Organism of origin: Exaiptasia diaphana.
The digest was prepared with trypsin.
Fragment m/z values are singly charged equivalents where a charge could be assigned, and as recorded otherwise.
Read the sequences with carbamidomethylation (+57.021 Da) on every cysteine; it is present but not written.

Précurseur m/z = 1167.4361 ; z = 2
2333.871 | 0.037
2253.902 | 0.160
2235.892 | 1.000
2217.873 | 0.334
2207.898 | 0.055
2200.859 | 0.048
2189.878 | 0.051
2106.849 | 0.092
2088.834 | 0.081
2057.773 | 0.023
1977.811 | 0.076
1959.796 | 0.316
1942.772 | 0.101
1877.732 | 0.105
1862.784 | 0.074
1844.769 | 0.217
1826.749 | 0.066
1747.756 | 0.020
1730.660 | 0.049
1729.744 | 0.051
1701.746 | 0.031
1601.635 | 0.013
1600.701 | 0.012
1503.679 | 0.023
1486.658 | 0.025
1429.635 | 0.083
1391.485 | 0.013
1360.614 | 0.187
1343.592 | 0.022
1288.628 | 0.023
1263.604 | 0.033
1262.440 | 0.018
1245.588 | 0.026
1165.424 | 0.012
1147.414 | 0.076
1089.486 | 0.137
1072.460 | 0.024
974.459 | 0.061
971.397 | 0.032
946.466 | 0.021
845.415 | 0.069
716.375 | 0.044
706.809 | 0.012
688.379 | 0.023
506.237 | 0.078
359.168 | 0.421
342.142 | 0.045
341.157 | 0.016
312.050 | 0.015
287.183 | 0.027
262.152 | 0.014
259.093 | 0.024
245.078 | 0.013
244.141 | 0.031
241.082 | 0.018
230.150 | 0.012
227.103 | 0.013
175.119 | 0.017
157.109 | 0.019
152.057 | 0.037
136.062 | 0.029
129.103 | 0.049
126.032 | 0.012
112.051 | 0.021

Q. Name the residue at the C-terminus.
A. Glutamate, i.e. E.

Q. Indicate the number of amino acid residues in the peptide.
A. Residues: 19.

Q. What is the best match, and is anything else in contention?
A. RSDFPIEEDRDS[+79.9663]GNEDDEE
Probability correct: 99%

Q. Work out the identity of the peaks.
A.
| m/z | ion |
|---|---|
| 359.168 | b3 |
| 1959.796 | b17-H3PO4 |
| 1844.769 | b16-H3PO4 |
| 1360.614 | b11 |
| 1089.486 | b9 |
| 1877.732 | y16-H3PO4 |
| 1429.635 | b12-H3PO4 |
| 2088.834 | b18-H3PO4 |
| 506.237 | b4 |
| 1147.414 | y10-H3PO4 |
| 845.415 | b7 |
| 974.459 | b8 |
| 1729.744 | b15-H3PO4 |
| 1730.660 | y15-H3PO4 |
| 342.142 | b3-NH3 |
| 716.375 | b6 |
| 2333.871 | prec |
| 244.141 | b2 |
| 1245.588 | b10 |
| 1486.658 | b13-H3PO4 |
| 1072.460 | b9-NH3 |
| 259.093 | y2-H2O |
| 2057.773 | b17 |
| 688.379 | a6 |
| 1343.592 | b11-NH3 |
| 946.466 | a8 |
| 1262.440 | y11-H3PO4 |
| 341.157 | b3-H2O |
| 1391.485 | y12-H3PO4 |
| 245.078 | int. ED |
| 1600.701 | b14-H3PO4 |

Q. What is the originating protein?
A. Uncharacterized protein (A0A913YR93), residues 137 to 155.

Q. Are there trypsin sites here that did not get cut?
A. Number missed: 2, directly after R1 and R10.

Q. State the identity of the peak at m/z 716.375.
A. The ion b6 accounts for m/z 716.375: the first 6 residues (RSDFPI), charge 1+.

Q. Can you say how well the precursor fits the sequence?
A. The expected m/z is 1167.4375, making the error -1.2 ppm.